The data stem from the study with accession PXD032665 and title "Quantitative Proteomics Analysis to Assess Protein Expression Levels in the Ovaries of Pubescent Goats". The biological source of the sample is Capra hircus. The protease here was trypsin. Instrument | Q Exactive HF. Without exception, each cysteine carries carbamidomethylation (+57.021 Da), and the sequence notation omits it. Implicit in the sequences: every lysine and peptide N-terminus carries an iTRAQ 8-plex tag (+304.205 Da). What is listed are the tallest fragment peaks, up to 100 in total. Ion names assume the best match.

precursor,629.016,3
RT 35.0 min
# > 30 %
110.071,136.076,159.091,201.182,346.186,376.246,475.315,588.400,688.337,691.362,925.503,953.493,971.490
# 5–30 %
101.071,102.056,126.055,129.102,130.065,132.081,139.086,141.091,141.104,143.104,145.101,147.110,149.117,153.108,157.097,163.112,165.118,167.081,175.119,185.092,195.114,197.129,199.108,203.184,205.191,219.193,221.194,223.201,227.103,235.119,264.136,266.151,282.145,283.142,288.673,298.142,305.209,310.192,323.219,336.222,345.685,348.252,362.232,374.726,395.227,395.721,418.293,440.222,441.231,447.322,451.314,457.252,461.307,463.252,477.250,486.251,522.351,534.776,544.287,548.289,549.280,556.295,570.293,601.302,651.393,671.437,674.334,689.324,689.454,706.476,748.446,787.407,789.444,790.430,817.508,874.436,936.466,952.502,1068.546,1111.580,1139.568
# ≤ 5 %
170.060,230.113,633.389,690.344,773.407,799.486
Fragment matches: 175.119 -> y1 +R; 457.252 -> y4 +PGQ; 544.287 -> y5 +S; 601.302 -> y6 +G; 688.337 -> y7 +S; 787.407 -> y8 +V; 874.436 -> y9 +S; 971.490 -> y10 +P; 486.251 -> y10++; 1068.546 -> y11 +P; 534.776 -> y11++; 376.246 -> b1 +A; 475.315 -> b2 +V; 588.400 -> b3 +L; 689.454 -> b4 +T; 817.508 -> b5 +Q; 440.222 -> y4-NH3; 264.136 -> y5-NH3++; 953.493 -> y10-H2O; 477.250 -> y10-H2O++; 671.437 -> b4-H2O; 799.486 -> b5-H2O; 348.252 -> a1; 447.322 -> a2; 282.145 -> int. PPS; 283.142 -> int. PGQ; 101.071 -> Imm-Q
Potential peptides:
1. AVLTQPPSVSGSPGQR | near certain
Modifications: only the fixed ones
Monoisotopic mass: 1884.0372 Da
Backbone bonds with an ion: 13 of 15
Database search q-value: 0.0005
Measured neutral mass: 1884.026 Da
Order taken from the database: P13-Q15